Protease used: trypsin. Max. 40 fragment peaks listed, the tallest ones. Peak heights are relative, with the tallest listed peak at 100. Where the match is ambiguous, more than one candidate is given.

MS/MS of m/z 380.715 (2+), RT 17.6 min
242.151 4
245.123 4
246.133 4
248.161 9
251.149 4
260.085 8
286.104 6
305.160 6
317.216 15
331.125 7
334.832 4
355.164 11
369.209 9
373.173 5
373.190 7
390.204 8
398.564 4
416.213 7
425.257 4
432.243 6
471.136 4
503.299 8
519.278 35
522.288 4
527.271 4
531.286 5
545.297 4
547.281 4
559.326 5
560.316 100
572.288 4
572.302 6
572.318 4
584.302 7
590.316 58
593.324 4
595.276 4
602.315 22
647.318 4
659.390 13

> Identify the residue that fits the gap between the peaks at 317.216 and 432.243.
The interval measures 115.027 and matches aspartate (D), residue mass 115.027.

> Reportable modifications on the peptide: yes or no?
Yes (carbamidomethylation on the N-terminus).

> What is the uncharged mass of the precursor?
Mass (neutral) 759.415 Da, computed as (m/z − 1.00728) × 2.

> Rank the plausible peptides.
(+57.02)-IASDGLK
How sure: 90%

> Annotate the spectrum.
590.32	y6+
519.28	y5+
317.22	y3+
260.09	SDG internal
331.13	ASDG internal
432.24	y4+
572.30	y6-H2O+
373.17	SDGL internal
242.15	b2+

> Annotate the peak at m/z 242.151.
m/z 242.151 is due to b2+, that is, the first 2 residues (IA), charge 1+.

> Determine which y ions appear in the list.
y3, y4, y5 and y6.

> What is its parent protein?
Small ribosomal subunit protein eS1 (RPS3A, P61247), residues 57 to 63.